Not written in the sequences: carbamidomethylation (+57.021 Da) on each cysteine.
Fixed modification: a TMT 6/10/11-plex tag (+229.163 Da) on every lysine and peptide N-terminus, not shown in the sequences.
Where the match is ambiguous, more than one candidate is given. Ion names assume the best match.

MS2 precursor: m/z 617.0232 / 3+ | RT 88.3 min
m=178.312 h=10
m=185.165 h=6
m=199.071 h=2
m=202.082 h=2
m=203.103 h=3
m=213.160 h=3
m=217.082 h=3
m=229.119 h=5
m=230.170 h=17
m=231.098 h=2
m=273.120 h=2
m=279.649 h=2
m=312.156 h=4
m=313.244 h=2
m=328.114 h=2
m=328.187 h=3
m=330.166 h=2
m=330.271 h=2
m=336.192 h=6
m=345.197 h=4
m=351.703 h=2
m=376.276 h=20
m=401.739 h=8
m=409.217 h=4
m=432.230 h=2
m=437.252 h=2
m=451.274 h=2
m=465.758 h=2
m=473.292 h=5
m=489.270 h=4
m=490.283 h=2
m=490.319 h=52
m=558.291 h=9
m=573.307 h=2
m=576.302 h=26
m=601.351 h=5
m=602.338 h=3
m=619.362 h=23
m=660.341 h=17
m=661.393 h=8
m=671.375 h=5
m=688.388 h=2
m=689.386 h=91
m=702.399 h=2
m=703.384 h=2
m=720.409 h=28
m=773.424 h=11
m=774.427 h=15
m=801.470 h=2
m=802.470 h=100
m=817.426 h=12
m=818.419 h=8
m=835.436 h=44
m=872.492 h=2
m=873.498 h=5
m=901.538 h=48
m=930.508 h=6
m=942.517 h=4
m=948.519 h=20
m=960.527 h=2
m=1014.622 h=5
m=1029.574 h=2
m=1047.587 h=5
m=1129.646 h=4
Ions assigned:
| m/z | ion |
|---|---|
| 185.165 | int. LV-CO |
| 199.071 | int. DT-H2O |
| 203.103 | int. TE-CO |
| 213.160 | int. LV |
| 217.082 | int. DT |
| 229.119 | int. ID |
| 230.170 | intact tag |
| 231.098 | int. TE |
| 312.156 | int. IDT-H2O |
| 328.187 | int. VID |
| 330.166 | int. IDT |
| 351.703 | y4-H2O^2+ |
| 376.276 | y1 |
| 409.217 | y5-H2O^2+ |
| 465.758 | y6-H2O^2+ |
| 473.292 | y2-NH3 |
| 489.270 | b3 |
| 490.319 | y2 |
| 558.291 | b4-H2O |
| 576.302 | b4 |
| 601.351 | y3-H2O |
| 602.338 | y3-NH3 |
| 619.362 | y3 |
| 661.393 | a5 |
| 671.375 | b5-H2O |
| 689.386 | b5 |
| 702.399 | y4-H2O |
| 703.384 | y4-NH3 |
| 720.409 | y4 |
| 802.470 | b6 |
| 817.426 | y5-H2O |
| 835.436 | y5 |
| 901.538 | b7 |
| 930.508 | y6-H2O |
| 948.519 | y6 |
| 1014.622 | b8 |
| 1029.574 | y7-H2O |
| 1047.587 | y7 |
| 1129.646 | b9 |
Rank 1: AGMSLLVIDTENK, probability 99%
Formula: C75[13C]8H143N17[15N]2O25S; Theoretical neutral mass: 1848.0432 Da; Error: +2.5 ppm; Intensity explained: 84%; Bond coverage: 10 of 12; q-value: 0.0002; Neutral mass: 1848.048 Da

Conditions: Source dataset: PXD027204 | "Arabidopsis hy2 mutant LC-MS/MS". The sample was sourced from Arabidopsis thaliana. Recorded for this sample: strain: Col-4; material: seedlings; genotype: wild type; medium: half-strength Murashige and Skoog, 1% sucrose, agar; fraction: 5. Digestion of the proteins employed trypsin. Instrument: Orbitrap Fusion Lumos, HCD.